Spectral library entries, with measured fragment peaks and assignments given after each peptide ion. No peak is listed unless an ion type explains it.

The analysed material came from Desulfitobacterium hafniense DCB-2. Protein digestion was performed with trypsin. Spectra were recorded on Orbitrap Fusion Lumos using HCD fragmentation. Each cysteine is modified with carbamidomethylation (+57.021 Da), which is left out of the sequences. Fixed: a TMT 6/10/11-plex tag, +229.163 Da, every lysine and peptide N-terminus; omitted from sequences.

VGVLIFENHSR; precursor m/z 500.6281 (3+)
102.056/1 immonium E
110.073/7 immonium H
120.082/32 immonium F
158.094/1 y1-NH3
175.121/10 y1
200.111/3 y3^2+
224.117/2 int(NH-CO)
225.101/2 int(HS)
230.173/6 cleaved tag
245.127/1 y2-NH3
248.620/1 y4-NH3^2+
249.126/3 int(FE-CO)
252.112/5 int(NH)
257.133/2 y4^2+
262.154/10 y2
277.121/3 int(FE)
301.247/4 a1
312.650/2 y5-H2O^2+
321.655/1 y5^2+
329.242/7 b1
339.145/1 int(NHS)
363.145/2 int(ENH-H2O)
381.156/2 int(ENH)
382.188/4 y3-NH3
386.265/34 b2
395.190/4 y6^2+
399.214/9 y3
457.339/27 a3
485.334/100 b3
495.248/1 y4-H2O
496.232/7 y4-NH3
513.258/24 y4
528.226/2 int(FENH)
570.424/11 a4
598.419/83 b4
624.291/6 y5-H2O
625.276/5 y5-NH3
642.302/29 y5
683.509/4 a5
711.505/19 b5
771.361/3 y6-H2O
772.346/8 y6-NH3
789.372/52 y6
858.574/2 b6
885.433/2 y7-NH3
902.457/12 y7
1015.541/2 y8
Posterior probability: 0.99

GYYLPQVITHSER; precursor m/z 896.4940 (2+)
110.072/15 immonium H
136.077/4 immonium Y
175.120/24 y1
211.121/4 int(TH-CO)
225.100/5 int(HS)
226.121/20 int(PQ)
230.172/29 cleaved tag
239.116/9 int(TH)
259.199/6 a1
287.194/19 b1
308.139/3 int(THS-H2O)
325.190/19 int(PQV)
326.149/6 int(THS)
352.201/4 int(ITH)
391.196/7 y3
422.264/34 a2
438.275/11 int(LPQV)
450.259/58 b2
511.230/11 y4-NH3
528.257/7 y4
585.329/33 a3
612.279/6 y5-NH3
613.324/84 b3
629.306/10 y5
698.413/17 a4
725.362/4 y6-NH3
726.408/62 b4
742.389/8 y6
841.458/8 y7
887.483/6 precursor-H2O^2+
923.529/3 a6
951.520/36 b6
969.520/5 y8
1048.557/8 y9-H2O
1049.546/17 y9-NH3
1050.591/22 b7
1066.572/100 y9
1163.675/13 b8
1179.657/23 y10
1264.723/8 b9
1342.719/22 y11
1505.789/6 y12
Posterior probability: 0.99

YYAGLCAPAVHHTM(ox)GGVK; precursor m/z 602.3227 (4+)
110.073/21 immonium H
133.045/22 immonium C(cam)
141.104/7 int(AP-CO)
169.099/11 int(AP)
204.083/7 int(CA-CO)
209.142/3 int(VH-CO)
230.173/20 cleaved tag
232.078/2 int(CA)
237.137/3 int(VH)
239.117/5 int(HT)
240.137/8 int(APA)
247.133/4 int(HH-CO)
268.169/5 int(PAV)
275.128/14 int(HH)
308.175/4 int(AVH)
365.243/8 a1
376.281/16 y1
393.239/23 b1
405.229/9 int(PAVH)
455.775/5 y7-CH4SO^2+
475.351/3 y2
478.769/4 y7-H2O^2+
487.774/7 y7^2+
528.309/7 a2
532.372/5 y3
542.290/5 int(PAVHH)
556.304/38 b2
589.395/18 y4
599.347/5 a3
609.359/3 y10-CH4SO^2+
627.342/33 b3
641.359/2 y10^2+
656.369/3 a4
657.886/10 y11-CH4SO^2+
672.433/19 y5-CH4SO
684.364/100 b4
689.885/7 y11^2+
736.432/4 y5
769.454/15 a5
773.481/28 y6-CH4SO
797.449/27 b5
837.480/7 y6
910.542/15 y7-CH4SO
929.487/4 a6
957.482/6 b6
974.540/4 y7
1047.602/3 y8-CH4SO
Posterior probability: 0.99

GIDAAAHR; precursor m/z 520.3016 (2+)
110.072/69 immonium H
112.088/5 immonium R-NH3
157.110/5 y1-H2O
158.094/16 y1-NH3
175.121/100 y1
209.105/11 int(AH)
230.173/32 cleaved tag
259.199/3 a1
287.195/21 b1
295.154/27 y2-NH3
312.181/7 y2
366.192/10 y3-NH3
372.285/13 a2
383.219/5 y3
400.279/8 b2
433.245/7 b7^2+
454.257/5 y4
508.265/6 y5-NH3
511.296/8 precursor-H2O^2+
511.789/12 precursor-NH3^2+
515.308/72 b3
525.294/67 y5
586.345/35 b4
623.295/3 y6-NH3
629.388/9 a5
640.321/14 y6
657.383/62 b5
700.425/17 a6
728.420/65 b6
837.485/7 a7
865.480/9 b7
Posterior probability: 0.99

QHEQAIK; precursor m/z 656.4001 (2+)
102.056/5 immonium E
110.072/25 immonium H
230.172/100 cleaved tag
267.111/11 int(HE)
330.236/40 a1
358.232/72 b1
376.279/72 y1
377.160/9 int(HEQ-H2O)
395.172/11 int(HEQ)
466.208/7 int(HEQA)
467.297/21 a2
477.786/10 y6^2+
489.364/26 y2
495.292/36 b2
560.402/37 y3
624.335/41 b3
647.887/14 precursor-NH3^2+
671.434/16 y4-NH3
688.461/39 y4
724.400/11 a4
752.395/44 b4
795.439/8 a5
799.494/10 y5-H2O
817.504/30 y5
823.431/42 b5
908.524/7 a6
936.517/27 b6
954.563/39 y6
Posterior probability: 0.99

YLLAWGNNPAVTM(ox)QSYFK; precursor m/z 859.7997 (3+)
159.093/17 immonium W
230.172/46 cleaved tag
376.279/40 y1
506.322/28 b2
523.349/41 y2
619.408/66 b3
686.414/26 y3
690.446/100 b4
773.447/45 y4
876.526/33 b5
901.506/26 y5
1047.590/23 b7
1085.589/38 y7-CH4SO
1144.606/22 b8-NH3
1161.629/27 b8
Posterior probability: 0.98